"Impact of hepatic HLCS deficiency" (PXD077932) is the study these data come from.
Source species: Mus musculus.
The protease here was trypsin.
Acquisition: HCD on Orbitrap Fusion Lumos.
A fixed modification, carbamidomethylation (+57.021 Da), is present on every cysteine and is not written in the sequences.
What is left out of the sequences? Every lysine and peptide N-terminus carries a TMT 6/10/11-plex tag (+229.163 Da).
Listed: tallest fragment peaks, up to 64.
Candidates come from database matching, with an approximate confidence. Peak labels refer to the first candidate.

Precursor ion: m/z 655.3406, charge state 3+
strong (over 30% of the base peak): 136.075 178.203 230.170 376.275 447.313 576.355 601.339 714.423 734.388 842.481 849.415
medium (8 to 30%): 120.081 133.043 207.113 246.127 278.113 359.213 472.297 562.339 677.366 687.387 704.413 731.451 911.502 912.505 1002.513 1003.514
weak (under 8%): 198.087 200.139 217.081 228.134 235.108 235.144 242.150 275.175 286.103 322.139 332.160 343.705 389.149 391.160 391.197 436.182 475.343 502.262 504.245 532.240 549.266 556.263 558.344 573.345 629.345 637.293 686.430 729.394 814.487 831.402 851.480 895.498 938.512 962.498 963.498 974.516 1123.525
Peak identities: y1 at 376.275, y2 at 447.313, y3 at 562.339, y4 at 677.366, y5 at 734.388, y6 at 849.415, y7 at 962.498, b1 at 359.213, b2 at 472.297, b3 at 601.339, b4 at 714.423, b5 at 842.481, b6 at 1002.513, y6-H2O at 831.402, a3 at 573.345, a4 at 686.430, a5 at 814.487, a6 at 974.516, internal LQ at 242.150, internal CLD at 389.149, Imm-C(cam) at 133.043, tag ion at 230.170
Rank 1: ELELQCLDGDDAK (confidence 99%)
Mods: only the fixed ones
Molecular formula: C77[13C]8H140N18[15N]2O30S
Theoretical neutral mass: 1962.9974 Da
Mass error: +1.3 ppm
Bond coverage: 12 of 12
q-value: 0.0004
Neutral mass: 1963.000 Da
Order not fixed by the main ion series: none